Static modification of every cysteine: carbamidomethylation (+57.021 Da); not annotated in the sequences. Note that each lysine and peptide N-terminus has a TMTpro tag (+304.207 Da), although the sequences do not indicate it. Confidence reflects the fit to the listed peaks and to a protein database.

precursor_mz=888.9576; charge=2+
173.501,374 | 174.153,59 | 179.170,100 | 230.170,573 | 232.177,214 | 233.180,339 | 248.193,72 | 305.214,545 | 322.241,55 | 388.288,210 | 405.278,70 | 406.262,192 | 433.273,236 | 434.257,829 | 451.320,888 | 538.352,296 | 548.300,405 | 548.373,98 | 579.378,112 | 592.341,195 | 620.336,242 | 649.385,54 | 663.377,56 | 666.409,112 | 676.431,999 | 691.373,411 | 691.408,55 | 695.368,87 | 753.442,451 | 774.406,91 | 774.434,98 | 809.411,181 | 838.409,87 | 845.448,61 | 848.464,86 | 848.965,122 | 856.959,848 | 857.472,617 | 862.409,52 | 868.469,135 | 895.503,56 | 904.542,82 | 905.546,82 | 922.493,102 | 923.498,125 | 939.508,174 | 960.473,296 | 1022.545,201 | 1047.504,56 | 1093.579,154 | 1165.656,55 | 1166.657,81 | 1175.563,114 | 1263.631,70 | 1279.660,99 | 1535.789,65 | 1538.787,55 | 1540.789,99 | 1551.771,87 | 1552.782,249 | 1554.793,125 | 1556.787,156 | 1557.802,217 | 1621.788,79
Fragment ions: y1+ 451.320, y2+ 538.352, y3+ 666.409, y4+ 753.442, y5+ 868.469, y6+ 939.508, b1+ 434.257, b2+ 620.336, b3+ 691.373, b4+ 838.409, y3-NH3+ 649.385, y7-CH4SO+ 1022.545, y8-CH4SO+ 1093.579, y9-CH4SO+ 1279.660, b4-CH4SO+ 774.406, b5-CH4SO+ 845.448, b6-CH4SO+ 960.473, b7-CH4SO+ 1047.504, b8-CH4SO+ 1175.563, a1+ 406.262, a2+ 592.341, a3+ 663.377, precursor-CH4SO++ 856.959, cleaved tag 305.214
Interpretation: EWAM[Oxidation]ADSQSK
Est. probability: 99%
Source protein: Amyloid beta precursor like protein 1 (Aplp1, A6J9X4)
Protein positions: 335-344
Neutral mass: 1775.901 Da
Order not fixed by the main ion series: none

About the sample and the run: organism=Rattus norvegicus. Experimental condition: material: whole brain. The peptides come from proteins digested with trypsin. The fragmentation method was HCD, and the measurements were made on Orbitrap Fusion.